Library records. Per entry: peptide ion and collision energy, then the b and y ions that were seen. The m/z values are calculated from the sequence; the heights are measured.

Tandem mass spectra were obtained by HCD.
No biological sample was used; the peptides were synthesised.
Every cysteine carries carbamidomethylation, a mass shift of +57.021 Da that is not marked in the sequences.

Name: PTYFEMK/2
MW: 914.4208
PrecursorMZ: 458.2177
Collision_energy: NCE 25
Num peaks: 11
147.113 14 y1
199.108 31 b2
278.153 41 y2
362.171 6 b3
407.196 6 y3
509.239 5 b4
554.264 18 y4
638.282 20 b5
717.328 83 y5
769.323 3 b6
818.375 100 y6

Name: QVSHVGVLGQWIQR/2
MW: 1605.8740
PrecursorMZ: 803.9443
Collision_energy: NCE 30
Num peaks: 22
175.119 9 y1
228.134 4 b2
303.178 6 y2
315.166 3 b3
416.262 3 y3
452.225 13 b4
551.294 17 b5
602.341 6 y4
608.315 3 b6
646.865 19 y11^2+
690.381 30 y12^2+
707.383 7 b7
730.399 3 y5
739.915 3 y13^2+
787.421 30 y6
820.468 4 b8
900.505 33 y7
999.573 9 y8
1056.595 100 y9
1155.663 39 y10
1292.722 7 y11
1379.754 13 y12

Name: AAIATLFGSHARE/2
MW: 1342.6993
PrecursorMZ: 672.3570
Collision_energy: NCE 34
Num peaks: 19
143.081 10 b2
256.166 46 b3
304.162 4 y2
327.203 17 b4
328.659 5 y6^2+
375.199 7 y3
402.193 13 y7^2+
428.250 12 b5
458.735 6 y8^2+
509.259 9 y9^2+
512.258 8 y4
599.290 9 y5
601.320 4 y11^2+
656.311 62 y6
803.379 100 y7
916.464 44 y8
1017.511 56 y9
1088.548 46 y10
1201.632 5 y11

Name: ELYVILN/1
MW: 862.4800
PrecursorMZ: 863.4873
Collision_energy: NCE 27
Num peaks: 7
243.134 21 b2
246.145 8 y2
359.229 9 y3
406.197 69 b3
505.266 100 b4
618.350 63 b5
731.434 16 b6

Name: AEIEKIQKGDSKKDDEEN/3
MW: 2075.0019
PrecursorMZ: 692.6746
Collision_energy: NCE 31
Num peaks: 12
133.061 70 y1
201.087 100 b2
482.715 26 y8^2+
568.739 22 y10^2+
684.393 17 b6
753.358 43 y13^2+
817.405 57 y14^2+
843.439 17 b15^2+
881.926 70 y15^2+
907.960 35 b16^2+
938.468 87 y16^2+
972.481 87 b17^2+

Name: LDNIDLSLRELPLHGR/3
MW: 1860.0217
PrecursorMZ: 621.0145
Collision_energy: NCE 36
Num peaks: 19
175.119 18 y1
229.118 37 b2
232.140 6 y2
290.172 3 y5^2+
343.161 24 b3
369.199 9 y3
482.283 2 y4
489.286 2 y8^2+
545.828 3 y9^2+
579.336 43 y5
589.344 20 y10^2+
645.886 98 y11^2+
692.420 12 y6
703.399 87 y12^2+
759.941 30 y13^2+
816.963 100 y14^2+
821.463 11 y7
874.476 79 y15^2+
1169.616 6 b10

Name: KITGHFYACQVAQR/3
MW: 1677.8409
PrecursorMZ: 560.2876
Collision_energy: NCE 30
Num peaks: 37
175.119 28 y1
237.145 3 y4^2+
242.186 8 b2
269.161 16 b5^2+
301.174 2 y5^2+
303.178 16 y2
342.695 30 b6^2+
343.234 1 b3
374.215 100 y3
381.190 16 y6^2+
400.255 3 b4
416.708 3 y7^2+
424.227 30 b7^2+
459.745 29 b8^2+
473.283 81 y4
498.240 5 y8^2+
537.314 53 b5
539.761 23 b9^2+
571.774 4 y9^2+
601.342 62 y5
603.790 28 b10^2+
640.304 20 y10^2+
653.324 10 b11^2+
668.814 10 y11^2+
684.383 21 b6
688.843 2 b12^2+
719.338 67 y12^2+
752.872 1 b13^2+
761.372 65 y6
775.880 44 y13^2+
832.409 72 y7
847.446 6 b7
918.483 14 b8
995.473 39 y8
1078.514 6 b9
1142.541 18 y9
1206.572 2 b10

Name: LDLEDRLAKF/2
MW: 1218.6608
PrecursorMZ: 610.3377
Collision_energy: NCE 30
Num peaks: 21
166.086 56 y1
229.118 58 b2
294.181 47 y2
342.202 13 b3
365.218 8 y3
375.219 6 y6^2+
471.245 8 b4
478.302 9 y4
496.282 88 y8^2+
527.798 24 b9^2+
553.796 45 y9^2+
586.272 4 b5
634.404 15 y5
742.373 17 b6
749.430 32 y6
855.457 21 b7
878.473 47 y7
926.494 100 b8
991.557 43 y8
1054.589 15 b9
1106.584 33 y9

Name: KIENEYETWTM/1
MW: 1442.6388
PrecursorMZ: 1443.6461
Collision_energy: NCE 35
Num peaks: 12
242.186 13 b2
251.106 11 y2
371.229 50 b3
437.185 6 y3
485.272 30 b4
538.233 3 y4
614.314 85 b5
777.378 87 b6
906.420 100 b7
1007.468 68 b8
1193.547 41 b9
1294.595 14 b10

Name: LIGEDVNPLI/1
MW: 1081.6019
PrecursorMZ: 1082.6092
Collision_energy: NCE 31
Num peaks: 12
227.175 30 b2
245.186 22 y2
284.197 10 b3
342.239 100 y3
413.239 16 b4
456.282 58 y4
528.266 42 b5
627.335 36 b6
741.378 55 b7
838.430 27 b8
856.441 3 y8
951.515 11 b9

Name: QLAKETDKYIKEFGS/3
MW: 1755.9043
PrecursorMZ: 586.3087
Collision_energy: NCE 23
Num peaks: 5
486.263 33 y8^2+
567.277 33 y5
680.361 33 y6
758.388 100 y13^2+
843.425 33 y7

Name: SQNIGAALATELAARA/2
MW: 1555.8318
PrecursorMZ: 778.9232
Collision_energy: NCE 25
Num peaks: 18
216.098 48 b2
317.193 12 y3
330.141 56 b3
388.230 20 y4
443.225 40 b4
500.246 5 b5
571.283 15 b6
671.378 6 y14^2+
734.399 9 b15^2+
755.405 9 b8
802.442 36 y8
986.563 40 y10
1057.600 14 y11
1114.621 100 y12
1169.616 2 b12
1227.706 11 y13
1240.653 2 b13
1341.749 14 y14

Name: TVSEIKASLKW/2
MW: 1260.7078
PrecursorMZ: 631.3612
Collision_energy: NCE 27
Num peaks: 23
201.123 59 b2
205.097 48 y1
288.155 10 b3
333.192 18 y2
417.198 15 b4
423.266 3 y7^2+
446.276 3 y3
487.787 6 y8^2+
529.316 23 b10^2+
530.282 8 b5
531.303 71 y9^2+
533.308 8 y4
580.837 12 y10^2+
604.345 13 y5
658.377 2 b6
729.414 27 b7
732.440 22 y6
816.446 10 b8
845.524 15 y7
929.530 24 b9
974.567 11 y8
1057.625 19 b10
1061.599 100 y9

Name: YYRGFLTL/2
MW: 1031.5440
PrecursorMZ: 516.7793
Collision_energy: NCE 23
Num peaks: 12
132.102 44 y1
233.150 67 y2
327.134 2 b2
346.234 2 y3
400.708 5 b6^2+
451.232 32 b7^2+
483.235 4 b3
687.325 15 b5
706.425 8 y6
800.409 100 b6
869.488 3 y7
901.457 67 b7